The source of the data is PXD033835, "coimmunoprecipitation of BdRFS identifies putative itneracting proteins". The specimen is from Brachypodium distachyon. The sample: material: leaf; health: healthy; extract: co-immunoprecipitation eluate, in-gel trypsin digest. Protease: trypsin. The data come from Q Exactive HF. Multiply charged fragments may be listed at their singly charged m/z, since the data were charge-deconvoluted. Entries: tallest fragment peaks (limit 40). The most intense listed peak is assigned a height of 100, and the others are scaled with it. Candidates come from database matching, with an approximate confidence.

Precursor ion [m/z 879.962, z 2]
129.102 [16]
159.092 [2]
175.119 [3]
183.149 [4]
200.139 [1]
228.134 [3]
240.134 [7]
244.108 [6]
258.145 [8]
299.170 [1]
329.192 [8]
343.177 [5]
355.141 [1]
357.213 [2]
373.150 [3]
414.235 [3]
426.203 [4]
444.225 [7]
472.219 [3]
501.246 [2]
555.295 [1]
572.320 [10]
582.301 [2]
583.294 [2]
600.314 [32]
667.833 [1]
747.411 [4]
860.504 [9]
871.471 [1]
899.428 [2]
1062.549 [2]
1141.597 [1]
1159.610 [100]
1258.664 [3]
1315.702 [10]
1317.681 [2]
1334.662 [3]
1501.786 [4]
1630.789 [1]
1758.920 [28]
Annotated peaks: 175.119 = y1 +R | 329.192 = y3 +PG | 747.411 = y7 | 860.504 = y8 +L | 1062.549 = y10 +SD | 1159.610 = y11 +P | 1258.664 = y12 +V | 1315.702 = y13 +G | 1501.786 = y14 +W | 258.145 = b2 +KE | 444.225 = b3 +W | 501.246 = b4 +G | 600.314 = b5 +V | 899.428 = b8 +PSD | 1141.597 = y11-H2O | 240.134 = b2-H2O | 582.301 = b5-H2O | 583.294 = b5-NH3 | 572.320 = a5 | 1758.920 = prec | 244.108 = int. WG | 343.177 = int. WGV | 355.141 = int. EWG-H2O | 373.150 = int. EWG | 472.219 = int. EWGV | 159.092 = imm W
Possible peptides:
1. KEWGVPSDLFGTLPGR: 99%
Modifications: none | Bond coverage: 9 of 15 | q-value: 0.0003 | Residues the ladder does not order: K1-E2, S7-D8, F10-L13, P14-G15